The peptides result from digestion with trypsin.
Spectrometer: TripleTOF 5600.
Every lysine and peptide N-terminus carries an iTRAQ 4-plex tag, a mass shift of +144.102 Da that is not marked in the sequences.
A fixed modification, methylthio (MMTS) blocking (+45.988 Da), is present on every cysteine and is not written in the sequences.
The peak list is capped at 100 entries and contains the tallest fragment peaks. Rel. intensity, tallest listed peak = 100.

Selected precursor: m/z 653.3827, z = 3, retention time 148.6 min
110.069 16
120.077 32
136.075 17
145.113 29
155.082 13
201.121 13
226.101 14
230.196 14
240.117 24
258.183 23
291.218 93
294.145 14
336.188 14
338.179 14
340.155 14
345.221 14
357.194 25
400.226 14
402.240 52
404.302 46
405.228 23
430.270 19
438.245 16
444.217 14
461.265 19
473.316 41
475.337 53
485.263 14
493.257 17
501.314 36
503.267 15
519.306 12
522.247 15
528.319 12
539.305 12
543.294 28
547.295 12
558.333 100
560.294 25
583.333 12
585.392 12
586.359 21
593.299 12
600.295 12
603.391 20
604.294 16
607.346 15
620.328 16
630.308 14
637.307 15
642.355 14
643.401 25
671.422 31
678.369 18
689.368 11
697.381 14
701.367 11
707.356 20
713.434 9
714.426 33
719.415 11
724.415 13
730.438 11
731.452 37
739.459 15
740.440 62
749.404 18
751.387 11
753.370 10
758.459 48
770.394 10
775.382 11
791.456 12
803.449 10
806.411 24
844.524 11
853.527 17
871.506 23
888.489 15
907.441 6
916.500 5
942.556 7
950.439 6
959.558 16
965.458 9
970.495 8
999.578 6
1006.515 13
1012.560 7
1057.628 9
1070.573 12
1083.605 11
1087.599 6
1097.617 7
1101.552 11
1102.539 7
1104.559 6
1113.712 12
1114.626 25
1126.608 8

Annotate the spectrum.
291.218	y1
404.302	y2
475.337	y3
603.391	y4
731.452	y5
844.524	y6
959.558	y7
345.221	b2
402.240	b3
501.314	b4
558.333	b5
671.422	b6
758.459	b7
999.578	b9
1114.626	b10
586.359	y4-NH3
714.426	y5-NH3
942.556	y7-NH3
740.440	b7-H2O
853.527	b8-H2O
1097.617	b10-NH3
230.196	a1
473.316	a4

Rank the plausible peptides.
LSGVGLSLQDIQQALK (0.99)